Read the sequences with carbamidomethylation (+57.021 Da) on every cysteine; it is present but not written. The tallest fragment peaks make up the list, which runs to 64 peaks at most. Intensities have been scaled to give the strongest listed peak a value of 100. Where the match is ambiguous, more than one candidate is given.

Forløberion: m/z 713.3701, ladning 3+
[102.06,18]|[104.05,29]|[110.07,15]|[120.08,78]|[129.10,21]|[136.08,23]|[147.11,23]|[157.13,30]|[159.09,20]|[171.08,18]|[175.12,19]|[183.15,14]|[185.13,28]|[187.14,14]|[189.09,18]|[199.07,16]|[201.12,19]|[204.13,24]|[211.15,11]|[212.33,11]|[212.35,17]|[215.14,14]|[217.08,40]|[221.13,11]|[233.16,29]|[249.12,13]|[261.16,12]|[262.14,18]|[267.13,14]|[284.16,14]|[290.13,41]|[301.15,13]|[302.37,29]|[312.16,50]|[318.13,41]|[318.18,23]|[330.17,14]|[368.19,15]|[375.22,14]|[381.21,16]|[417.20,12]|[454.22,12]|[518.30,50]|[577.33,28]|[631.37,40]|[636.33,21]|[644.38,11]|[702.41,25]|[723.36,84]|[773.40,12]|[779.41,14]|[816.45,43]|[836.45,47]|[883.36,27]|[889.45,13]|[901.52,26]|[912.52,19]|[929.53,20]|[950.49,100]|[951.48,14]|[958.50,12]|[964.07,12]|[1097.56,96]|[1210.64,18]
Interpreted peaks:
* 120.08 = immonium F
* 518.30 = y5
* 816.45 = y8
* 318.13 = b2
* 290.13 = a2
* 631.37 = y6
* 104.05 = immonium M
* 702.41 = y7
* 204.13 = y2
* 318.18 = y3
* 147.11 = y1
* 129.10 = y1-18
* 929.53 = y9
* 159.09 = immonium W
* 912.52 = y9-17
* 102.06 = immonium E
* 301.15 = y3-17
* 417.20 = b3
Match: MWVTFLEGSSALNALSLNGK [very strong]
Modified residues: none; Theoretical neutral mass: 2137.0878 Da; Explained intensity: 33%; Bond coverage: 10 of 19; Neutral mass: 2137.088 Da

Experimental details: Species in the dataset: Mus musculus and Rattus norvegicus. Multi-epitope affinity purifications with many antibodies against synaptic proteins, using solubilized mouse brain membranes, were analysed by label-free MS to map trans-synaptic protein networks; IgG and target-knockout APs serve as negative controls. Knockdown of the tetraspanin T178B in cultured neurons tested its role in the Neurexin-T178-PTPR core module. Brain or neuron membrane fractions solubilized in CL-91, affinity-purified, run briefly on SDS-PAGE, lanes cut in two sections, in-gel trypsin digest; nanoLC C18, acetic acid/acetonitrile gradient, Orbitrap Elite (CID top10) or Q Exactive HF-X (HCD top25), positive mode. Recorded for this sample: material: brain membrane fraction; treatment: none (input membranes); method: Q Exactive HF-X, HCD top25. Digestion: trypsin. Fragmentation used: HCD.